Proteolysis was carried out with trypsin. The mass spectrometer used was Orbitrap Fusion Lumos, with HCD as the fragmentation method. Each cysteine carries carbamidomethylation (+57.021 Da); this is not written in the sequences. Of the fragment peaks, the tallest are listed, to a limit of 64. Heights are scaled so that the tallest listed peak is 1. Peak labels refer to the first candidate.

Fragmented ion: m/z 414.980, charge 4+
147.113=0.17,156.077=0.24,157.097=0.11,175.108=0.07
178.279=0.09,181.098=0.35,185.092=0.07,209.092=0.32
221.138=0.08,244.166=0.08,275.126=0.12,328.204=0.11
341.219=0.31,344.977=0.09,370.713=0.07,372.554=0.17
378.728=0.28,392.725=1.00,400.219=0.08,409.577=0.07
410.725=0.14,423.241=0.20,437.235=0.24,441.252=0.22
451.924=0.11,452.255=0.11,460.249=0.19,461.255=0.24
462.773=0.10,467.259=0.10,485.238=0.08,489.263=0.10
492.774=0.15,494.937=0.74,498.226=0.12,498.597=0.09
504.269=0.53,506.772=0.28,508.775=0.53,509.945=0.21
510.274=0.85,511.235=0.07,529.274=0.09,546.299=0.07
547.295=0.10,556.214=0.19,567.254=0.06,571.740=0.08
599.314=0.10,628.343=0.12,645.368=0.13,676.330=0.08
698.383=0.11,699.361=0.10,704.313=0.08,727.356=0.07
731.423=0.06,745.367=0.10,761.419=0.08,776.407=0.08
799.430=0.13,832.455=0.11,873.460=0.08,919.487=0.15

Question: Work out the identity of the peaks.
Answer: 147.113 [y1], 546.299 [y4], 645.368 [y5], 776.407 [y6], 873.460 [y7], 437.235 [y7 2+], 221.138 [b3 2+], 328.204 [b5 2+], 392.725 [b6 2+], 441.252 [b7 2+], 506.772 [b8 2+], 423.241 [b10 3+], 461.255 [b11 3+], 504.269 [b12 3+], 529.274 [y4-NH3], 628.343 [y5-NH3], 547.295 [b9-H2O 2+], 410.725 [p-NH3 4+], 727.356 [int PMVRNE]

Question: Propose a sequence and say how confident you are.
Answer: RQRLTEPMVRNEK
Match probability: 0.99
Other possibilities: n/a
Probably co-isolated: EPPSAYKEPPK/3 at m/z 414.88, with 244.166 [y2], 341.219 [y3], 761.419 [y6], 832.455 [y7], 919.487 [y8]